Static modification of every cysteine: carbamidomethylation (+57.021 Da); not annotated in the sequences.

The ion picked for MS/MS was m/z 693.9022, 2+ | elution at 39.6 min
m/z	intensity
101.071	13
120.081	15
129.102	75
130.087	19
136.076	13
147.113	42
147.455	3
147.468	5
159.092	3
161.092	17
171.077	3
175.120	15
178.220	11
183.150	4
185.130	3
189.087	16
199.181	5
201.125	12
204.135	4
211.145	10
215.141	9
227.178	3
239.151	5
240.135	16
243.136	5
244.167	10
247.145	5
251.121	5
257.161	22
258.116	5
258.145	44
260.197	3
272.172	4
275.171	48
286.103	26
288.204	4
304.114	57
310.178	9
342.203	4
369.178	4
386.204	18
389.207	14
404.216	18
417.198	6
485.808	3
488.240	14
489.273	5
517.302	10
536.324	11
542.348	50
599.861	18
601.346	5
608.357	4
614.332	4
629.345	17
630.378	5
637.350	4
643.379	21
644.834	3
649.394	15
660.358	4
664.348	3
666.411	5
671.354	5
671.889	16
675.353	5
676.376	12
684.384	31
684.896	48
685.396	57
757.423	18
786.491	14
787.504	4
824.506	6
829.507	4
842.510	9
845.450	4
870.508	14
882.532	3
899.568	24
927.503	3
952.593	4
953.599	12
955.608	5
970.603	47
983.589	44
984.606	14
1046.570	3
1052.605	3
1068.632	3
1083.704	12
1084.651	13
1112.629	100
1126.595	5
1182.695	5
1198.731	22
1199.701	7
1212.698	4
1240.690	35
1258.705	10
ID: TSDIALRLLEQK (near certain)
Mods: none
Molecular formula: C60H107N17O20
Calculated monoisotopic mass: 1385.7878 Da
Matched intensity: 72%
Bonds covered: 11 of 11
Precursor neutral mass: 1385.790 Da
Termini: one end was not made by the enzyme
Peak labels:
101.071	immonium Q
129.102	y1-H2O
130.087	y1-NH3
147.113	y1
161.092	a2
171.077	b2-H2O
185.130	internal IA
189.087	b2
199.181	internal LL-CO
215.141	internal LE-CO
227.178	internal LL
243.136	internal LE
257.161	y2-H2O
258.145	y2-NH3
275.171	y2
286.103	b3-H2O
304.114	b3
386.204	y3-H2O
389.207	a4
404.216	y3
417.198	b4
485.808	y8++
488.240	b5
517.302	y4
542.348	y9++
599.861	y10++
630.378	y5
643.379	y11++
684.896	p-H2O++
685.396	p-NH3++
757.423	b7
786.491	y6
787.504	y6 isotope
842.510	a8
870.508	b8
882.532	y7-NH3
899.568	y7
952.593	y8-H2O
970.603	y8
983.589	b9
984.606	b9 isotope
1084.651	a10
1112.629	b10
1198.731	y10
1212.698	a11
1240.690	b11

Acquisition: Synthetic tryptic peptide pools, 1 h LC gradient, Orbitrap Fusion Lumos, DDA with HCD, ion trap CID, ETD fragmentation methods. The sample: run type: standard; material: synthetic tryptic peptide pool. Dissociation method: HCD. The sample consists of synthetic peptides.